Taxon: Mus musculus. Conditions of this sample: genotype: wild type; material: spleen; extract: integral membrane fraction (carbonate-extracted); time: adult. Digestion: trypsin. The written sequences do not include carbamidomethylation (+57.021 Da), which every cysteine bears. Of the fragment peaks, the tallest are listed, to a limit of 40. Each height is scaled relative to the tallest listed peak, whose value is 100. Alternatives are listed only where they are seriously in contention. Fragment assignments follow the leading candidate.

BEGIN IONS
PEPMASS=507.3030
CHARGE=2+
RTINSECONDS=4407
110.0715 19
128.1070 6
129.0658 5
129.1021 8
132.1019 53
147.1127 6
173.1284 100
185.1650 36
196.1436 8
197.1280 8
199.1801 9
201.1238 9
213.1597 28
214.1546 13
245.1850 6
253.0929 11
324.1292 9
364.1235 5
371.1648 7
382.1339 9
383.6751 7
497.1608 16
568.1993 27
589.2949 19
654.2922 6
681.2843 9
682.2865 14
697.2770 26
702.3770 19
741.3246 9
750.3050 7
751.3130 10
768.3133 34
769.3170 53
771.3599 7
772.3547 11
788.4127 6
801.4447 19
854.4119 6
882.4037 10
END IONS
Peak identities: 129.1021: y_1-H2O, 147.1127: y_1, 185.1650: a_2, 213.1597: b_2, 589.2949: y_7, 702.3770: y_8, 801.4447: y_9
Interpretation: LVVLGS(fo)GGVGK [very low]; LVVIGS(fo)GGVGK [very low]
Precursor neutral mass: 1012.591 Da